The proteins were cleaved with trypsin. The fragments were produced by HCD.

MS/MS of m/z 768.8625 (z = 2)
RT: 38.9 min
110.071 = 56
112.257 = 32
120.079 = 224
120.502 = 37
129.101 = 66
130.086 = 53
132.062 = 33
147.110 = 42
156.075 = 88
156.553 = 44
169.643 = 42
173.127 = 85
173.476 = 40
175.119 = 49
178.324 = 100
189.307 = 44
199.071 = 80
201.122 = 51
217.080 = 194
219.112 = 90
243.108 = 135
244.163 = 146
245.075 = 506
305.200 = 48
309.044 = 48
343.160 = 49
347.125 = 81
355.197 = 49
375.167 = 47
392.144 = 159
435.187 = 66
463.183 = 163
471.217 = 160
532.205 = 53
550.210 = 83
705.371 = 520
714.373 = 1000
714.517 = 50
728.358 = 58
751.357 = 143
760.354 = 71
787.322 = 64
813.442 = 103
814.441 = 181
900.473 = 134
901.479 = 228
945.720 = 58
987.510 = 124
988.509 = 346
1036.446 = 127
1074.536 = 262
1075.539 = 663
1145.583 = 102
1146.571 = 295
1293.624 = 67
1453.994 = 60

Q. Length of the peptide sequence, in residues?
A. Length: 15 residues.

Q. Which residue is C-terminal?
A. Lysine, i.e. K.

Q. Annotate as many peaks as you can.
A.
- y1+ +K, 147.110
- y2+ +P, 244.163
- y7+, 714.373
- y8+ +V, 813.442
- y9+ +S, 900.473
- y10+ +S, 987.510
- y11+ +S, 1074.536
- y12+ +A, 1145.583
- b2+ +DE, 245.075
- b3+ +F, 392.144
- b4+ +A, 463.183
- b5+ +S, 550.210
- y1-H2O+, 129.101
- y1-NH3+, 130.086
- y3-NH3+, 355.197
- b5-H2O+, 532.205
- a2+, 217.080
- a4+, 435.187
- parent-NH3++, 760.354
- internal FA, 219.112
- internal PTGS, 343.160
- internal PTGSQ, 471.217
- Imm-F, 120.079

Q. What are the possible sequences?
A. DEFASSSVPTGSQPK (confidence 0.99)